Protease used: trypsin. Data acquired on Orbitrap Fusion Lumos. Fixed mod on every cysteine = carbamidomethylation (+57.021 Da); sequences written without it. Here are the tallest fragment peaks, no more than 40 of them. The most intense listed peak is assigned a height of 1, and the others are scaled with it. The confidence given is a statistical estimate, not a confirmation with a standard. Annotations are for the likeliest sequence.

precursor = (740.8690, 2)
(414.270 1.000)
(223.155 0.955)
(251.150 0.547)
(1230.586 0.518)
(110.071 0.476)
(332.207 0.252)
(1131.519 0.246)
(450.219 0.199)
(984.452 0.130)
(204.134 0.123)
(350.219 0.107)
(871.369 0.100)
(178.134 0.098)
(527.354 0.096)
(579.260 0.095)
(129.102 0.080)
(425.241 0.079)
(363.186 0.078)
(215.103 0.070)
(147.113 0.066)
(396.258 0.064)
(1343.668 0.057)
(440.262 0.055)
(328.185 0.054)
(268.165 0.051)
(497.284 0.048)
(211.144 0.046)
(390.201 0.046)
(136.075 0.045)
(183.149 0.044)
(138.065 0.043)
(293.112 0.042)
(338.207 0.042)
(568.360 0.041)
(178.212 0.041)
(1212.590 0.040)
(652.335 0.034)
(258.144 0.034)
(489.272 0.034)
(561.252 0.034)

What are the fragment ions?
147.113 (y1 +K); 363.186 (y3 +SE); 450.219 (y4 +S); 579.260 (y5 +E); 871.369 (y7 +EY); 984.452 (y8 +L); 1131.519 (y9 +F); 1230.586 (y10 +V); 1343.668 (y11 +I); 251.150 (b2 +HI); 350.219 (b3 +V); 497.284 (b4 +F); 129.102 (y1-H2O); 258.144 (y2-H2O); 561.252 (y5-H2O); 332.207 (b3-H2O); 223.155 (a2); 293.112 (internal-EY); 390.201 (internal-FLE); 489.272 (internal-VFLE); 110.071 (imm. H); 136.075 (imm. Y)

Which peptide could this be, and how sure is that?
HIVFLEYESSEK
ID confidence: 99%

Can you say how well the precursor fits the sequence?
theoretical_mz=740.8696; error=-0.8 ppm.